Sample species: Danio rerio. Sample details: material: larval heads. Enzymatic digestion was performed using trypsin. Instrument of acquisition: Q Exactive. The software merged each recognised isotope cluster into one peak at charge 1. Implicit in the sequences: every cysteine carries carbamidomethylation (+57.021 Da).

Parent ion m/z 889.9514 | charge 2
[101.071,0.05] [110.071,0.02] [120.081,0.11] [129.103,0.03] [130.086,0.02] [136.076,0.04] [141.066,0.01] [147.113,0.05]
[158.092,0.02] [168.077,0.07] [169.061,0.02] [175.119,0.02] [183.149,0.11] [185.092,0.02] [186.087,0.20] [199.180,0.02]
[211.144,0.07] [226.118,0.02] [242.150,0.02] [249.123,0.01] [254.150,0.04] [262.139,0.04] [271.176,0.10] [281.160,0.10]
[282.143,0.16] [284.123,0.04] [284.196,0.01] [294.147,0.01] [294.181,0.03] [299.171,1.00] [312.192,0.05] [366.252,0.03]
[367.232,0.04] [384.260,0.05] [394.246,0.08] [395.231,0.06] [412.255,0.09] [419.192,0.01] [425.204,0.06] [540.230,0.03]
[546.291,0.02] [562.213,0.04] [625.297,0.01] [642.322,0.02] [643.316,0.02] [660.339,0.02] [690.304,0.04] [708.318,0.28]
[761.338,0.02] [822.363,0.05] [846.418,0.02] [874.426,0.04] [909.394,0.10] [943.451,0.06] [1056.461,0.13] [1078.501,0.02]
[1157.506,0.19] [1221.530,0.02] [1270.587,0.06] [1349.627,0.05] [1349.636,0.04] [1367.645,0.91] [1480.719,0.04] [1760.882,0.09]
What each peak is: a1 at 101.071, imm F at 120.081, y1-H2O at 129.103, y1-NH3 at 130.086, imm Y at 136.076, y1 at 147.113, a2 at 158.092, b2-H2O at 168.077, b2-NH3 at 169.061, int(LP-CO) at 183.149, b2 at 186.087, int(LP) at 211.144, int(TF) at 249.123, y2 at 262.139, a3 at 271.176, b3-H2O at 281.160, b3-NH3 at 282.143, int(PAD) at 284.123, int(GLL) at 284.196, int(PLT-H2O) at 294.181, b3 at 299.171, int(PLT) at 312.192, a4 at 384.260, b4-H2O at 394.246, b4-NH3 at 395.231, b4 at 412.255, y3 at 425.204, y4 at 540.230, int(PLTFS) at 546.291, int(PADYD) at 562.213, int(PLTFSN) at 660.339, y6-H2O at 690.304, y6 at 708.318, y7 at 822.363, y8 at 909.394, y9 at 1056.461, y10 at 1157.506, y11 at 1270.587, y12-H2O at 1349.636, y12 at 1367.645, y13 at 1480.719
Match: QGLLPLTFSNPADYDK 99%
Mods: none | Formula: C81H123N19O26 | Monoisotopic mass: 1777.8887 Da | Bonds covered: 13 of 15 | Measured neutral mass: 1777.888 Da | Residues whose order the peaks leave open: Q1-G2, P11-A12